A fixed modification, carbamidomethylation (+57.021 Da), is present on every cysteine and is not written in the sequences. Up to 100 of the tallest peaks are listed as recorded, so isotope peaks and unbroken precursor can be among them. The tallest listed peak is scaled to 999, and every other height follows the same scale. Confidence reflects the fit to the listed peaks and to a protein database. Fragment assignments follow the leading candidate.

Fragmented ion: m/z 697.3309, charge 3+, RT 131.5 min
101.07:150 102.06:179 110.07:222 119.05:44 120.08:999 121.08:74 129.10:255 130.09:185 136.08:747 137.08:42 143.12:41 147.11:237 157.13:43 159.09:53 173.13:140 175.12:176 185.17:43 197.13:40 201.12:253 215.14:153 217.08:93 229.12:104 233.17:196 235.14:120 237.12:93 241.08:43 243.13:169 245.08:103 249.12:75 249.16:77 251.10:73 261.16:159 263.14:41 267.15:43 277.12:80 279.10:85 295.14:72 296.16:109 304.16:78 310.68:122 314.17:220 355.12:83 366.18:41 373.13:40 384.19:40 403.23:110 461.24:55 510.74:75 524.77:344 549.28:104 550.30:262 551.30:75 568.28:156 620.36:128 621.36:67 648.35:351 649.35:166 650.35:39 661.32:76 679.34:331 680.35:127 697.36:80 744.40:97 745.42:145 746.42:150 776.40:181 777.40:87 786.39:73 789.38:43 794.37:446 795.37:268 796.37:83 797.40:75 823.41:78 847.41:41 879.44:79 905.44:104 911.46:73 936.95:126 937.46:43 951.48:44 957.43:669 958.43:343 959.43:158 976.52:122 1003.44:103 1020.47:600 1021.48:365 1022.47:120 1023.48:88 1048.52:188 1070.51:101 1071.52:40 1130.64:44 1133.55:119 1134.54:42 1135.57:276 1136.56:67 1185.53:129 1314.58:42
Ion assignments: 101.07 = immonium Q; 102.06 = immonium E; 120.08 = immonium F; 121.08 = immonium F isotope; 136.08 = immonium Y; 137.08 = immonium Y isotope; 175.12 = y1; 201.12 = internal DI-CO; 217.08 = internal ED-CO; 229.12 = internal DI; 245.08 = internal ED; 249.12 = internal TF; 251.10 = internal YD-CO; 277.12 = internal EF; 279.10 = internal YD; 304.16 = y2; 355.12 = internal QED-H2O; 373.13 = internal QED; 384.19 = b4-H2O; 403.23 = y3; 510.74 = b9++; 549.28 = b5; 550.30 = y4; 551.30 = y4 isotope; 648.35 = b6; 661.32 = y5-H2O; 679.34 = y5; 680.35 = y5 isotope; 776.40 = b7; 777.40 = b7 isotope; 794.37 = y6; 795.37 = y6 isotope; 796.37 = y6 2nd isotope; 905.44 = b8; 957.43 = y7; 958.43 = y7 isotope; 959.43 = y7 2nd isotope; 1003.44 = b9-NH3; 1020.47 = b9; 1021.48 = b9 isotope; 1070.51 = y8; 1071.52 = y8 isotope; 1133.55 = b10; 1185.53 = y9; 1314.58 = y10
Candidates:
* GSRTFVQEDIYDEFVER, secure
Elemental formula: C92H136N24O32
Theoretical neutral mass: 2088.9752 Da
Error: -2.1 ppm
Stretches of unproven order: G1-F5

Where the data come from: The sample originates from Homo sapiens. Which fragmentation method? HCD.